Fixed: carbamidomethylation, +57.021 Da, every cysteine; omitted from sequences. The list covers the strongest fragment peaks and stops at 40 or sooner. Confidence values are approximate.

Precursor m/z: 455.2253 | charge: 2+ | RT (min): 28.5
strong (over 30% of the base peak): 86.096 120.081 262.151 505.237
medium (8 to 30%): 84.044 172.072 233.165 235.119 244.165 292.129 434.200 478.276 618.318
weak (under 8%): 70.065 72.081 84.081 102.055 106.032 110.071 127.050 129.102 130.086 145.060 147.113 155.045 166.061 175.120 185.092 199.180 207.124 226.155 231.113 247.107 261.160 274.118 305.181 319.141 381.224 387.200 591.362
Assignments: y1 = 175.12; y2 = 262.15; y4 = 434.20; y5 = 505.24; y6 = 618.32; b2 = 145.06; b3 = 292.13; b2-H2O = 127.05; b3-H2O = 274.12; b4-H2O = 387.20; internal FI-CO = 233.17; internal FI = 261.16; Imm-L/I = 86.10; Imm-F = 120.08
Rank 1: SGFIAGDSR, 0.99
Mods: none
Monoisotopic mass: 908.4352 Da
Precursor error: +0.9 ppm
Order taken from the database: S1-G2, G6-D7
Probably mixed in: GNFIPHPK, charge 2, m/z 455.25; its peaks: y1 = 147.11; b2 = 172.07; y2 = 244.17; b3 = 319.14; y3 = 381.22; y4 = 478.28; y5 = 591.36

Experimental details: Sample details: organism: Helicobacter pylori. Proteins were cut into peptides with trypsin.